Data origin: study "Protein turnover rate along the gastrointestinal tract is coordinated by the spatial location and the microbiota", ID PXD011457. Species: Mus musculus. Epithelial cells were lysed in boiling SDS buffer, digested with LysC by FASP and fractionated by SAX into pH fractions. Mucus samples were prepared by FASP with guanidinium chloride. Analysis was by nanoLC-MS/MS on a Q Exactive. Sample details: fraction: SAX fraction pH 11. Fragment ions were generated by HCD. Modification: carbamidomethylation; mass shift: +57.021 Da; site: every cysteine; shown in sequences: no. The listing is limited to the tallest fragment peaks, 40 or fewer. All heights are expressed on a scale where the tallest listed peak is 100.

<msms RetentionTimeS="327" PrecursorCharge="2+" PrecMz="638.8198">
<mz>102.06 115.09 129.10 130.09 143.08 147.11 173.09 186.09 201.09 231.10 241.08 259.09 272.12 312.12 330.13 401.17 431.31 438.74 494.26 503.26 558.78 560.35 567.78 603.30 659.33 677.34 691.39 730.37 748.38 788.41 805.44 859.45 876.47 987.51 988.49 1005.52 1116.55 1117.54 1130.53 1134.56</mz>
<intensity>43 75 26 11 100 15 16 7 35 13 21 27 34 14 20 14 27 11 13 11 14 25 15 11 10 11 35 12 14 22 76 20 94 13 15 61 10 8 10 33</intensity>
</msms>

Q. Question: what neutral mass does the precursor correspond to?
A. 1275.625 Da, which is the difference m/z − 1.00728 multiplied by 2.

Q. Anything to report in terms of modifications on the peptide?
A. No reportable modification.

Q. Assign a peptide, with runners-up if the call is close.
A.
1. AAEEANMERKK [99%]

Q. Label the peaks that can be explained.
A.
y1: 147.11
y3: 431.31
y4: 560.35
y5: 691.39
y6: 805.44
y7: 876.47
y7^2: 438.74
y8: 1005.52
y8^2: 503.26
y9: 1134.56
y9^2: 567.78
y10^2: 603.30
b2: 143.08
b3: 272.12
b4: 401.17
b10: 1130.53
y1-H2O: 129.10
y1-NH3: 130.09
y6-NH3: 788.41
y8-H2O: 987.51
y8-NH3: 988.49
y8-H2O^2: 494.26
y9-H2O: 1116.55
y9-NH3: 1117.54
y9-H2O^2: 558.78
a2: 115.09
internal-AE-CO: 173.09
internal-AN: 186.09
internal-AE: 201.09
internal-EE-CO: 231.10
internal-EE-H2O: 241.08
internal-EE: 259.09
internal-AEE-H2O: 312.12
internal-AEE: 330.13
imm E: 102.06

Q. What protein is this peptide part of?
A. LIM domain and actin-binding protein 1 (Lima1, Q9ERG0), residues 44 to 54.

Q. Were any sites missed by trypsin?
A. 2, located after R9 and K10.

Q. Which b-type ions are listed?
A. b2, b3, b4 and b10.